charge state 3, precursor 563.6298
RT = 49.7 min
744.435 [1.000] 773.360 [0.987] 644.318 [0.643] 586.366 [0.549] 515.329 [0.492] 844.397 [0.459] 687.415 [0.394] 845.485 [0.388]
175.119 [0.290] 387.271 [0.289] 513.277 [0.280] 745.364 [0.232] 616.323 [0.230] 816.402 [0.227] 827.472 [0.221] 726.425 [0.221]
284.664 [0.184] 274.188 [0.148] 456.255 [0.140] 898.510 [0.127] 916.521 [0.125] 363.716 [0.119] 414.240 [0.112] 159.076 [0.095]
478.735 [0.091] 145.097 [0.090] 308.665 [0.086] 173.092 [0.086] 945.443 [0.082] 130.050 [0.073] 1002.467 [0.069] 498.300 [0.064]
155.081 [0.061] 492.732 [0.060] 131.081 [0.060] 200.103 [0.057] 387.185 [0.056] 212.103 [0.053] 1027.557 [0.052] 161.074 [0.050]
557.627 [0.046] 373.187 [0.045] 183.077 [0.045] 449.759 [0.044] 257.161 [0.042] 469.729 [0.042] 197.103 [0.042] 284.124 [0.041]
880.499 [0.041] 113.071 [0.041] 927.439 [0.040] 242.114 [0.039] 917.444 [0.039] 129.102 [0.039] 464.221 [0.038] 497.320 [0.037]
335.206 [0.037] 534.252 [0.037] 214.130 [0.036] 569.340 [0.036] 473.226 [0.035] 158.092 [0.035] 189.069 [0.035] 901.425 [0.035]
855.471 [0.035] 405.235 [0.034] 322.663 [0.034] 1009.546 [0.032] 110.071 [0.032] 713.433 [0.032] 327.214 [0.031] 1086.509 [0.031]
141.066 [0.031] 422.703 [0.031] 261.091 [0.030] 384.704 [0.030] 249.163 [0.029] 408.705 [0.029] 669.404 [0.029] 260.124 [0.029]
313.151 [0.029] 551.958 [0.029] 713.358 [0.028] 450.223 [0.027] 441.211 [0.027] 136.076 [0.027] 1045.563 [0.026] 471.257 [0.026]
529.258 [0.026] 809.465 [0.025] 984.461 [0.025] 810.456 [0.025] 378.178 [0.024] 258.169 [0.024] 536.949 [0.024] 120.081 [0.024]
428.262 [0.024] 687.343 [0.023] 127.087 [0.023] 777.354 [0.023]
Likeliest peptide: GRIEGMEATGTAQIVR [confident, 99%]
Elemental formula: C69H121N23O24S; Theoretical neutral mass: 1687.8676 Da; Error: +0.0 ppm; Explained intensity: 86%; Bond coverage: 14 of 15; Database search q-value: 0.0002; Residues whose order the peaks leave open: G1-R2
Fragment annotation:
131.081  int(TG-CO)
141.066  int(TG-H2O)
145.097  int(AT-CO)
155.081  int(AT-H2O)
158.092  y1-NH3
159.076  int(TG)
161.074  int(GM-CO)
173.092  int(AT)
175.119  y1
189.069  int(GM)
197.103  b2-NH3
200.103  int(AQ)
214.130  b2
242.114  int(TGT-H2O)
257.161  y2-NH3
258.169  y4^2
260.124  int(TGT)
261.091  int(ME)
274.188  y2
322.663  b6^2
327.214  b3
335.206  y6-H2O^2
363.716  y7-H2O^2
378.178  b7-H2O^2
387.185  b7^2
387.271  y3
414.240  y8-H2O^2
422.703  b8^2
428.262  a4
449.759  y9-H2O^2
456.255  b4
464.221  b9-H2O^2
473.226  b9^2
492.732  b10-H2O^2
497.320  y4-H2O
498.300  y4-NH3
513.277  b5
515.329  y4
557.627  parent-H2O^3
569.340  y5-NH3
586.366  y5
616.323  a6
644.318  b6
669.404  y6-H2O
687.415  y6
726.425  y7-H2O
744.435  y7
745.364  a7
773.360  b7
816.402  a8
827.472  y8-H2O
844.397  b8
845.485  y8
898.510  y9-H2O
916.521  y9
927.439  b9-H2O
945.443  b9
984.461  b10-H2O
1002.467  b10
1027.557  y10-H2O
1045.563  y10

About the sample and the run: Digestion was done with trypsin. Instrument: Orbitrap Exploris 480 (fragmentation by HCD).